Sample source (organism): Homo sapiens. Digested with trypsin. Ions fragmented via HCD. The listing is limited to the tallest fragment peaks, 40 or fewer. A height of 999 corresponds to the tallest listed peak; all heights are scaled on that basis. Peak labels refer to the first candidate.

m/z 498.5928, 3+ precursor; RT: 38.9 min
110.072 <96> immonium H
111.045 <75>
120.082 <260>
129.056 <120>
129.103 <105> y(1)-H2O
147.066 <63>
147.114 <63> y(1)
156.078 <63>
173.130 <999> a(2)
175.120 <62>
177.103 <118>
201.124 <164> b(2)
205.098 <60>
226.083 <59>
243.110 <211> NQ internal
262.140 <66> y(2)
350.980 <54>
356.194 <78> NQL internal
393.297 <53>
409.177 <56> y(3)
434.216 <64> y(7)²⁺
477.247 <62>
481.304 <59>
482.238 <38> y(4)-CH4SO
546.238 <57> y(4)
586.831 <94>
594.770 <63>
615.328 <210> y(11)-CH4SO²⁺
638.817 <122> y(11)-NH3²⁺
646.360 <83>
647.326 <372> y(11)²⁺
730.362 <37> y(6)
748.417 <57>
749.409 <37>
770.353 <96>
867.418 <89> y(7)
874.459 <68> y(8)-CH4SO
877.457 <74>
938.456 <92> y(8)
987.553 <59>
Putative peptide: TVNQLAHALHM[+15.9949]DK
Confidence: 99%
Alternative assignments: none found
PTMs: oxidation on M11
Elemental formula: C63H104N20O20S
Share of listed intensity explained: 64%
Protein: Mitofusin-1 (MFN1, Q8IWA4)
Organism: Homo sapiens
Observed mass: 1492.757 Da
Residues the ladder does not order: T1-V2, N3-L5, A8-L9